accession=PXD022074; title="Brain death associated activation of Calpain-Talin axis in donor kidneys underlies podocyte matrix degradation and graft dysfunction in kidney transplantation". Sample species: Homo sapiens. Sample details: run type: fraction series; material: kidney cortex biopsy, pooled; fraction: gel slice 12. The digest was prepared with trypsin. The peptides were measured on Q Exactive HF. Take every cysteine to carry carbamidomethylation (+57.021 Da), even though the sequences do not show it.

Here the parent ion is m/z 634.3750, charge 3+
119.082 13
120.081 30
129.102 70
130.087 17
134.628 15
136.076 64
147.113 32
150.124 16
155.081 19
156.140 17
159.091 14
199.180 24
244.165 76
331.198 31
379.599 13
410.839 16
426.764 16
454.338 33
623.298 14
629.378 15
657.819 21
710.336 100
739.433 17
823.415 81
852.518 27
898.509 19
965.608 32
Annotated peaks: 147.113 [y1+], 244.165 [y2+], 331.198 [y3+], 623.298 [y5+], 710.336 [y6+], 823.415 [y7+], 454.338 [b4+], 852.518 [b8+], 426.764 [b8++], 965.608 [b9+], 129.102 [y1-H2O+], 130.087 [y1-NH3+], 199.180 [a2+], 136.076 [Y immonium]
Best match: LLKVPVSDLLLSYESPK - 90%
Modifications: none | Error: +5.8 ppm | Intensity explained: 73% | Bonds covered: 9 of 16 | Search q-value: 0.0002 | Source protein: Tubulin-specific chaperone E (TBCE, Q15813) | Location: 481-497 | Precursor neutral mass: 1900.103 Da | Order taken from the database: L1-V4, P5-D8, Y13-E14